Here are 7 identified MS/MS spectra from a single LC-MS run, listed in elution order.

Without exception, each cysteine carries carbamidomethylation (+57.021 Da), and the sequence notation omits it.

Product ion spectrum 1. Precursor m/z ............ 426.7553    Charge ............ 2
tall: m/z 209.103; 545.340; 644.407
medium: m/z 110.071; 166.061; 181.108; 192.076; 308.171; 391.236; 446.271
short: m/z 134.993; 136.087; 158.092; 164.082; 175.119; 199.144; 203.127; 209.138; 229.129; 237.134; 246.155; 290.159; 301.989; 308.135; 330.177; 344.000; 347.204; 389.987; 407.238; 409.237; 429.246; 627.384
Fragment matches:
- 175.119: y1
- 246.155: y2
- 347.204: y3
- 446.271: y4
- 545.340: y5
- 644.407: y6
- 391.236: y7++
- 209.103: b2
- 308.171: b3
- 407.238: b4
- 158.092: y1-NH3
- 229.129: y2-NH3
- 330.177: y3-NH3
- 429.246: y4-NH3
- 627.384: y6-NH3
- 290.159: b3-H2O
- 181.108: a2
- 199.144: VV internal
- 209.138: HV-CO internal
- 237.134: HV internal
- 110.071: Imm-H
Possible peptides:
  AHVVVTAR: high

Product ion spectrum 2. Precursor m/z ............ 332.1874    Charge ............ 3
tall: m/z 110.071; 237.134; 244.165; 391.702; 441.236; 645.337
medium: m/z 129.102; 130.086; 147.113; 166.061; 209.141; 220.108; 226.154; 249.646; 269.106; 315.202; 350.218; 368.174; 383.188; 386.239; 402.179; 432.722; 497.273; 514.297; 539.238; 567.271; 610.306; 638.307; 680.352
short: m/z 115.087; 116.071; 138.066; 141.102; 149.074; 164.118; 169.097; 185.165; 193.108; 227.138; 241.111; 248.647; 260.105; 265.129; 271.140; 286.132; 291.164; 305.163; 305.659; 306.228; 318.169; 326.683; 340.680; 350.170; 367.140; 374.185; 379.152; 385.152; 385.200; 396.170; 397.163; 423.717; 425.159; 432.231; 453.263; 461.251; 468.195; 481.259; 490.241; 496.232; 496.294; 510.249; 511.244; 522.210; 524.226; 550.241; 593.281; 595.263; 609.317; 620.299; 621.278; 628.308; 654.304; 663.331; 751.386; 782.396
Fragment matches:
- 147.113: y1
- 244.165: y2
- 315.202: y3
- 386.239: y4
- 514.297: y5
- 645.337: y6
- 782.396: y7
- 391.702: y7++
- 441.236: y8++
- 350.218: b3
- 481.259: b4
- 609.317: b5
- 305.163: b5++
- 680.352: b6
- 340.680: b6++
- 751.386: b7
- 129.102: y1-H2O
- 130.086: y1-NH3
- 226.154: y2-H2O
- 227.138: y2-NH3
- 497.273: y5-NH3
- 628.308: y6-NH3
- 383.188: y7-NH3++
- 432.722: y8-NH3++
- 663.331: b6-NH3
- 185.165: a2
- 453.263: a4
- 141.102: AP-CO internal
- 169.097: AP internal
- 209.141: VH-CO internal
- 237.134: VH internal
- 241.111: HM-CO internal
- 260.105: MQ internal
- 269.106: HM internal
- 271.140: QAA internal
- 368.174: VHM internal
- 397.163: HMQ internal
- 402.179: MQAA internal
- 496.232: VHMQ internal
- 110.071: Imm-H
Possible peptides:
  IVHMQAAPK: high

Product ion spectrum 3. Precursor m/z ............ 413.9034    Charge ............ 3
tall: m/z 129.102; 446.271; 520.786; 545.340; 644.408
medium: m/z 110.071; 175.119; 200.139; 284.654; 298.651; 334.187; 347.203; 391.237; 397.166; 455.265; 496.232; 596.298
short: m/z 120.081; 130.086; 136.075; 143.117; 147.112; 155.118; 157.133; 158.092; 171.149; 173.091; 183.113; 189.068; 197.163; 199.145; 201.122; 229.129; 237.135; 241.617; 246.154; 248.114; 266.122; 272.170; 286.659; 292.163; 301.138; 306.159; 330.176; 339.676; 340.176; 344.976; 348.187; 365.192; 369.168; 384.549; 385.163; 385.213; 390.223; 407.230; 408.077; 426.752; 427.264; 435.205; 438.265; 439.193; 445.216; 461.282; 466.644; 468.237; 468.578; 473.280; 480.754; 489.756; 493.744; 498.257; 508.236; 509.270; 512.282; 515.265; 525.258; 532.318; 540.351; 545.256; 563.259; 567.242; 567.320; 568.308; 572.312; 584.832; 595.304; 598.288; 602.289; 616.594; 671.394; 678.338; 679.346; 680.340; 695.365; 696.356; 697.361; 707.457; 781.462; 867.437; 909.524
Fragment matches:
- 175.119: y1
- 246.154: y2
- 347.203: y3
- 446.271: y4
- 545.340: y5
- 644.408: y6
- 781.462: y7
- 391.237: y7++
- 426.752: y8++
- 909.524: y9
- 455.265: y9++
- 520.786: y10++
- 584.832: y11++
- 390.223: y11+++
- 200.139: b2
- 596.298: b6
- 298.651: b6++
- 695.365: b7
- 348.187: b7++
- 158.092: y1-NH3
- 229.129: y2-NH3
- 330.176: y3-NH3
- 183.113: b2-NH3
- 678.338: b7-NH3
- 339.676: b7-NH3++
- 171.149: VV-CO internal
- 173.091: TA internal
- 189.068: MG internal
- 199.145: VV internal
- 201.122: VT internal
- 237.135: HV internal
- 266.122: GAH internal
- 365.192: GAHV internal
- 397.166: MGAH internal
- 110.071: Imm-H
Possible peptides:
  AKMGAHVVVTAR: high

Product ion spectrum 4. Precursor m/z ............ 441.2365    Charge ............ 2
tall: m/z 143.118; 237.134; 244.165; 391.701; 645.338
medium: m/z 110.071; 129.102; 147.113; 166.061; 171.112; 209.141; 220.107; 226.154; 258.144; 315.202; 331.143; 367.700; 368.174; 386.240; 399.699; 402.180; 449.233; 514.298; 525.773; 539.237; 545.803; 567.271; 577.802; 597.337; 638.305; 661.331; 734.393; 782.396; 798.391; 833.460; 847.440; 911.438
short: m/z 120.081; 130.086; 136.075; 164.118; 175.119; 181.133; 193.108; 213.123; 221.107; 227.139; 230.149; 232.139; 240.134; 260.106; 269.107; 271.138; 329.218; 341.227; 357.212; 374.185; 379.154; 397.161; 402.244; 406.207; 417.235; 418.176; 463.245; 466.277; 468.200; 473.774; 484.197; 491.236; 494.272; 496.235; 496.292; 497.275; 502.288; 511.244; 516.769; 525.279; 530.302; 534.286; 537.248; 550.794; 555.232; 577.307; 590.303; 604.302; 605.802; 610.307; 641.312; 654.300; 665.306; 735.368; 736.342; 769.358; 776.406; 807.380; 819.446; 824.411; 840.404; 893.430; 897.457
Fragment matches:
- 147.113: y1
- 244.165: y2
- 315.202: y3
- 386.240: y4
- 514.298: y5
- 645.338: y6
- 782.396: y7
- 391.701: y7++
- 237.134: b2
- 368.174: b3
- 496.235: b4
- 567.271: b5
- 638.305: b6
- 129.102: y1-H2O
- 130.086: y1-NH3
- 226.154: y2-H2O
- 227.139: y2-NH3
- 497.275: y5-NH3
- 209.141: a2
- 610.307: a6
- 240.134: AAP internal
- 260.106: MQ internal
- 269.107: HM internal
- 271.138: QAA internal
- 331.143: MQA internal
- 397.161: HMQ internal
- 402.180: MQAA internal
- 468.200: HMQA internal
- 110.071: Imm-H
Possible peptides:
  VHMQAAPK: high

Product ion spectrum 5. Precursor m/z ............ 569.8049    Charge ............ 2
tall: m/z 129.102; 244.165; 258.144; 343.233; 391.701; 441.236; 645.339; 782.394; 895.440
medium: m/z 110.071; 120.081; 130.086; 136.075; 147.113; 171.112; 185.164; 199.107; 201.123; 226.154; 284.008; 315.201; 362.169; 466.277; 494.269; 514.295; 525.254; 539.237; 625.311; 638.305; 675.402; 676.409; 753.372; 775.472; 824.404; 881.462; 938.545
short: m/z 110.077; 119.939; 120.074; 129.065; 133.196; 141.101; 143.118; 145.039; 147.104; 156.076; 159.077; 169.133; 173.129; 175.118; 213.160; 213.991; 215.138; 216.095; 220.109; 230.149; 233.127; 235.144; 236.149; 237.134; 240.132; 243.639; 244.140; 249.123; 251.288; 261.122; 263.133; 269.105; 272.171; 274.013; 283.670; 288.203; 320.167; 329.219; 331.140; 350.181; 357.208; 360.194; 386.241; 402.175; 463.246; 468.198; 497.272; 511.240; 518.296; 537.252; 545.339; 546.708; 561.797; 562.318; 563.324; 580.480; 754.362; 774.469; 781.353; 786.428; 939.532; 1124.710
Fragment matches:
- 147.113: y1
- 244.165: y2
- 315.201: y3
- 386.241: y4
- 514.295: y5
- 645.339: y6
- 782.394: y7
- 391.701: y7++
- 881.462: y8
- 441.236: y8++
- 258.144: b3
- 357.208: b4
- 494.269: b5
- 625.311: b6
- 753.372: b7
- 824.404: b8
- 895.440: b9
- 129.102: y1-H2O
- 130.086: y1-NH3
- 226.154: y2-H2O
- 497.272: y5-NH3
- 240.132: b3-H2O
- 230.149: a3
- 329.219: a4
- 466.277: a5
- 143.118: GI-CO internal
- 171.112: GI internal
- 185.164: IV-CO internal
- 213.160: IV internal
- 237.134: VH internal
- 269.105: HM internal
- 331.140: MQA internal
- 468.198: HMQA internal
- 110.071: Imm-H
Possible peptides:
  SGIVHMQAAPK: high

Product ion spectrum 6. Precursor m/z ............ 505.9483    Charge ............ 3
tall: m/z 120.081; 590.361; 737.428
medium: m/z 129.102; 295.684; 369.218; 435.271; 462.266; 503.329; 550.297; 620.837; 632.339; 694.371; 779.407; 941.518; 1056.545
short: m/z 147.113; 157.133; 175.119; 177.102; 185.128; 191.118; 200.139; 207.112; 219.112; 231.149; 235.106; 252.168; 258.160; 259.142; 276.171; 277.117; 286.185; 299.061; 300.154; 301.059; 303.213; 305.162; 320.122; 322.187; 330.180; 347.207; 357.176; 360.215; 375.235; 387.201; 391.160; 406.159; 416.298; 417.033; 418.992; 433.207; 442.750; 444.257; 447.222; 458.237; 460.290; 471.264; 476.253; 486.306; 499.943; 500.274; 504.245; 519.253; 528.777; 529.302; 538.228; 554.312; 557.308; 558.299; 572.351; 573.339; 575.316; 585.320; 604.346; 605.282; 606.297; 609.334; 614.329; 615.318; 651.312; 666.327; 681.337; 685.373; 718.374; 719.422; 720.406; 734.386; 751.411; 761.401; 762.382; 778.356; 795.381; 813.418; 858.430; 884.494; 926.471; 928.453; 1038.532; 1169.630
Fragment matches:
- 147.113: y1
- 303.213: y2
- 416.298: y3
- 503.329: y4
- 252.168: y4++
- 590.361: y5
- 295.684: y5++
- 737.428: y6
- 369.218: y6++
- 884.494: y7
- 442.750: y7++
- 941.518: y8
- 471.264: y8++
- 1056.545: y9
- 528.777: y9++
- 1169.630: y10
- 585.320: y10++
- 620.837: y11++
- 694.371: y12++
- 276.171: b2
- 347.207: b3
- 460.290: b4
- 575.316: b5
- 632.339: b6
- 779.407: b7
- 926.471: b8
- 129.102: y1-H2O
- 286.185: y2-NH3
- 200.139: y3-NH3++
- 486.306: y4-NH3
- 572.351: y5-H2O
- 573.339: y5-NH3
- 719.422: y6-H2O
- 720.406: y6-NH3
- 360.215: y6-H2O++
- 1038.532: y9-H2O
- 258.160: b2-H2O
- 259.142: b2-NH3
- 330.180: b3-NH3
- 557.308: b5-H2O
- 614.329: b6-H2O
- 615.318: b6-NH3
- 761.401: b7-H2O
- 762.382: b7-NH3
- 604.346: a6
- 751.411: a7
- 499.943: p-H2O+++
- 500.274: p-NH3+++
- 157.133: AL-CO internal
- 185.128: AL internal
- 191.118: FA-CO internal
- 207.112: FS-CO internal
- 219.112: FA internal
- 235.106: FS internal
- 300.154: ALD internal
- 320.122: DGF internal
- 357.176: ALDG internal
- 433.207: LDGF internal
- 444.257: SSIR internal
- 447.222: FALD internal
- 120.081: Imm-F
Possible peptides:
  KFALDGFFSSIRK: high

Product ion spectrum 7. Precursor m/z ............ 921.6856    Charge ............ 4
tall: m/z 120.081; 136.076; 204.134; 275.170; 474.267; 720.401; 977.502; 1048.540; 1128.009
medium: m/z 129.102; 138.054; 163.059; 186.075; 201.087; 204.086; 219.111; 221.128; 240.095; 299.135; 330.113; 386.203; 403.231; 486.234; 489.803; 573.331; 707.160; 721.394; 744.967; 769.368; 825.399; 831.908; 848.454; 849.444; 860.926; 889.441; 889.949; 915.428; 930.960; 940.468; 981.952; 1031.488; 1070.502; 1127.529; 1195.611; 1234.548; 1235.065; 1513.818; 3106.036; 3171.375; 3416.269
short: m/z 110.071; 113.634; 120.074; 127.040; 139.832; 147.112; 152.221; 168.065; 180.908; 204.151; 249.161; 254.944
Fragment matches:
- 147.112: y1
- 204.134: y2
- 275.170: y3
- 403.231: y4
- 474.267: y5
- 573.331: y6
- 720.401: y7
- 848.454: y8
- 977.502: y9
- 1048.540: y10
- 1195.611: y11
- 129.102: y1-H2O
- 386.203: y4-NH3
- 201.087: AE internal
- 219.111: FA internal
- 110.071: Imm-H
- 120.081: Imm-F
- 136.076: Imm-Y
Possible peptides:
  (carb)-VSHCLELGAASAHYIAGTMEDMTFAEQFVAQAGK: fairly high

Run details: The sample material stems from Homo sapiens. For these spectra the fragmentation method was HCD.